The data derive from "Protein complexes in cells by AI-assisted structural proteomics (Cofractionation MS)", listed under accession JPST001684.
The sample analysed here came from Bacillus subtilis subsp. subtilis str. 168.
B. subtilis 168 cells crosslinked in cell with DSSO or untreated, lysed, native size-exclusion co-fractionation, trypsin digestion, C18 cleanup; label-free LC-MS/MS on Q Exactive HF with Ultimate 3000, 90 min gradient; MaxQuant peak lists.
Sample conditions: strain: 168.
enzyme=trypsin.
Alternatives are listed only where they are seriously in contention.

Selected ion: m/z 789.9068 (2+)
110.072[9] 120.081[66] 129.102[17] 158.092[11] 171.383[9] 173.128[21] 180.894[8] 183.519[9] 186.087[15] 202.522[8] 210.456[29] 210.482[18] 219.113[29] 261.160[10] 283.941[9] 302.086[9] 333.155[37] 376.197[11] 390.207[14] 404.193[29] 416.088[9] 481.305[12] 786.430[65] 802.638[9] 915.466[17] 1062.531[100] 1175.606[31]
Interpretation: FANAIFEPLWTNR
How sure: 99%
Other contenders: nothing close
Share of listed intensity explained: 71%
Protein match: Glucose-6-phosphate 1-dehydrogenase (zwf, P54547)
Taxon: Bacillus subtilis
Neutral mass: 1577.799 Da
Residues the ladder does not order: F1-A2, P8-W10, T11-R13
Assignments:
390.21	y3
786.43	y6
915.47	y7
1062.53	y8
1175.61	y9
219.11	b2
333.16	b3
404.19	b4
158.09	y1-NH3
376.20	a4
186.09	int(AN)
261.16	int(IF)
120.08	immonium F